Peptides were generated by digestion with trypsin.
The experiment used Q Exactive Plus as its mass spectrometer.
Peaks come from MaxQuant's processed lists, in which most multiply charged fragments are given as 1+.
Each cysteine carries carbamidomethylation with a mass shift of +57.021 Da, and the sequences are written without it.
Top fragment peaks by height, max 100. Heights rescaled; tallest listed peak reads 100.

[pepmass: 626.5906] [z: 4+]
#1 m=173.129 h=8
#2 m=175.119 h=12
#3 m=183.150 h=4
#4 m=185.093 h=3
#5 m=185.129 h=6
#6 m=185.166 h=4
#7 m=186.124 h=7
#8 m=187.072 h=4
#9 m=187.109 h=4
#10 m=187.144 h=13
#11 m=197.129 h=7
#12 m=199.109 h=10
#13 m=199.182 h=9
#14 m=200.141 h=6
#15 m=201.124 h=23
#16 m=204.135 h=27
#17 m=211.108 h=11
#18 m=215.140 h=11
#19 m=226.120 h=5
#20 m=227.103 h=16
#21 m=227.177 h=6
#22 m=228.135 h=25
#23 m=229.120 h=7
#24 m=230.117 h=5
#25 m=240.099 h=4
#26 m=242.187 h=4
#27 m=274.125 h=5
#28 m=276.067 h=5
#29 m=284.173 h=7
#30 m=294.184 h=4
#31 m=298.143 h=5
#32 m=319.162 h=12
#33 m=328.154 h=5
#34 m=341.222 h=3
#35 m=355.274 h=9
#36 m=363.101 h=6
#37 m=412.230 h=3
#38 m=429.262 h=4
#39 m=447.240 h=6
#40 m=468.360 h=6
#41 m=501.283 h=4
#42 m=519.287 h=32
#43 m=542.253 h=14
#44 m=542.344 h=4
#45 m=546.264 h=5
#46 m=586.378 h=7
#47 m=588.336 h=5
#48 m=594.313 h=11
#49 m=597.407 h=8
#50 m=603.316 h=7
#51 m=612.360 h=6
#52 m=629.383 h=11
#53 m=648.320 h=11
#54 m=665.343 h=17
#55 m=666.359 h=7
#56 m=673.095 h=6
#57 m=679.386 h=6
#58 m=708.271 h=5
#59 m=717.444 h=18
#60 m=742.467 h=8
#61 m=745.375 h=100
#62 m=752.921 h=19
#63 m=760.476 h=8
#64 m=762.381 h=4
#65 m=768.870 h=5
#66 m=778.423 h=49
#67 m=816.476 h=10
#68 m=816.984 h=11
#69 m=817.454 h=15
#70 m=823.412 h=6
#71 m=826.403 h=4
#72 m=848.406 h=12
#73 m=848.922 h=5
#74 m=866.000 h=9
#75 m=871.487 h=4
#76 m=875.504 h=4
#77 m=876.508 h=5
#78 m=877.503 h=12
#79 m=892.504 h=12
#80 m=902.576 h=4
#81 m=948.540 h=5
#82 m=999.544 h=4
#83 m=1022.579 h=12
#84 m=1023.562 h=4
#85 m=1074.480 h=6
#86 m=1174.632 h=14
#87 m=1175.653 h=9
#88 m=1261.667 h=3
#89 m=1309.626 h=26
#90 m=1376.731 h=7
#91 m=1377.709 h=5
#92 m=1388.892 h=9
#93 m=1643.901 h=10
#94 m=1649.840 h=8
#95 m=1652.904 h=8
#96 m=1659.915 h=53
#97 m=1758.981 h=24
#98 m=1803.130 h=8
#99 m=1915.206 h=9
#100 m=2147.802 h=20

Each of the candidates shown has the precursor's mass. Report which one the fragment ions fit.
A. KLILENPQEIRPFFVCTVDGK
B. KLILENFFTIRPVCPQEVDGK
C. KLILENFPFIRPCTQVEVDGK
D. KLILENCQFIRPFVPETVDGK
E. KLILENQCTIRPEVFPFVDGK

Answer: D, KLILENCQFIRPFVPETVDGK.

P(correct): 0.99
Peak labels: 186.124 = y2-H2O, 187.109 = y2-NH3, 204.135 = y2, 242.187 = b2, 319.162 = y3, 328.154 = internal PET, 355.274 = b3, 468.360 = b4, 519.287 = y5, 542.253 = internal PETVD, 597.407 = b5, 648.320 = y6, 679.386 = y12++, 745.375 = y7, 752.921 = y13++, 871.487 = b7, 999.544 = b8, 1659.915 = b13, 1758.981 = b14